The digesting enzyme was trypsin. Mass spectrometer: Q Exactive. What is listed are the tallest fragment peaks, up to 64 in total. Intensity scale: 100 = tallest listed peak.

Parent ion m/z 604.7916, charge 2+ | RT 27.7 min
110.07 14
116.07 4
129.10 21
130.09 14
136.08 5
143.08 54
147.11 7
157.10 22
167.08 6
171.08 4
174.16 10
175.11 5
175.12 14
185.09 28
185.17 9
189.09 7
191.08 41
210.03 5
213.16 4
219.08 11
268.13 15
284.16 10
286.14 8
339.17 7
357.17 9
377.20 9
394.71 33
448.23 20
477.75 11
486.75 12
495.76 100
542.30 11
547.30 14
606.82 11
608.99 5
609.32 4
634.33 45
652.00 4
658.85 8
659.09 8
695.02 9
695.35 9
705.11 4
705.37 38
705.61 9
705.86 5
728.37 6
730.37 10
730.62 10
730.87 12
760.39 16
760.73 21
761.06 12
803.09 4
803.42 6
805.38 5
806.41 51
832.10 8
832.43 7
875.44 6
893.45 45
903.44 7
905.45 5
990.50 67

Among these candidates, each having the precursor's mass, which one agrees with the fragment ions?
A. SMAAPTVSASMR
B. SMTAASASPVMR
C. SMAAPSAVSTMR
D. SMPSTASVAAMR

Answer: D

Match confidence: 0.99
Ions assigned: 495.76 y10++ | 990.50 y10 | 143.08 internal AA | 806.41 y8 | 893.45 y9 | 634.33 y6 | 191.08 a2 | 705.37 y7 | 394.71 y8-H2O++ | 185.09 internal PS | 157.10 internal PS-CO | 448.23 y4 | 268.13 internal PST-H2O | 175.12 y1 | 547.30 y5 | 486.75 y10-H2O++ | 219.08 b2 | 357.17 internal PSTA | 377.20 y3 | 286.14 internal PST | 189.09 internal ST | 875.44 y9-H2O | 167.08 internal PS-H2O | 171.08 internal ST-H2O